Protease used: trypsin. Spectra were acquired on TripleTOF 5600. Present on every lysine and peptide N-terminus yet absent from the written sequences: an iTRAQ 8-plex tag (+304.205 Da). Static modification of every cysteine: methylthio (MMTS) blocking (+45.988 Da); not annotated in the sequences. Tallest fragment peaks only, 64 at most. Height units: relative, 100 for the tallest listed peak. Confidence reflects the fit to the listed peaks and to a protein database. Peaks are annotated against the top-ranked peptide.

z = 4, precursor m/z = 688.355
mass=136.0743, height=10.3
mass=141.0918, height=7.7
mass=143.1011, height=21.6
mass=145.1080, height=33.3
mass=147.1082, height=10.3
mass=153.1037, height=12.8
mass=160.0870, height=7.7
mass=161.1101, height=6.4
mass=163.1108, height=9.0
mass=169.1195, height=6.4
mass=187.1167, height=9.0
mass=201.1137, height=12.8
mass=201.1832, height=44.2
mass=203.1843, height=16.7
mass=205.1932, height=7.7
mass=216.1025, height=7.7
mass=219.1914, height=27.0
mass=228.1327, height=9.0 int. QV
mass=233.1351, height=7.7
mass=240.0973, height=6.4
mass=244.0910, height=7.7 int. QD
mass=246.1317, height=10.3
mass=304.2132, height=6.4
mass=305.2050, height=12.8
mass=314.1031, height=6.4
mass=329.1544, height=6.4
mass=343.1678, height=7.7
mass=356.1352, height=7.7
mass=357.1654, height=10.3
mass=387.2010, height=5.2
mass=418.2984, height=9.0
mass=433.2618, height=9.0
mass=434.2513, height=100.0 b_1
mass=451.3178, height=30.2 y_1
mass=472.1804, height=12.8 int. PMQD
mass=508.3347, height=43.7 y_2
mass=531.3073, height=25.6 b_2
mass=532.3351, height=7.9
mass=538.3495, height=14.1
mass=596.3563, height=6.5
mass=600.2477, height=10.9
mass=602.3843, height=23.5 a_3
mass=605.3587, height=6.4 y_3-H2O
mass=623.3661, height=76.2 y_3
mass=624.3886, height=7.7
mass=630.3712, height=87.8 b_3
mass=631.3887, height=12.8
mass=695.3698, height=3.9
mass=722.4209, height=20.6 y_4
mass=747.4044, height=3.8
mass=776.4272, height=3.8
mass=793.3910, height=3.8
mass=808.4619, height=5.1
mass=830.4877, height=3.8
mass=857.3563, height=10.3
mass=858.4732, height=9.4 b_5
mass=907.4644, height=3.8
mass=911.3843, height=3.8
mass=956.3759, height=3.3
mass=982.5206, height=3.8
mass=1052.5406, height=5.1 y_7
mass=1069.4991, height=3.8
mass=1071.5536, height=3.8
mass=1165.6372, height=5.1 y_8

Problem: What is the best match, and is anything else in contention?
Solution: EPVPMQDQEQVLNDTVDGK
Estimated confidence: 99%

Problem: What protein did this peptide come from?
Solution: Ras GTPase-activating protein 1 (RASA1, P20936), residues 439 to 457.

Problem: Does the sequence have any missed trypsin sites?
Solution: None.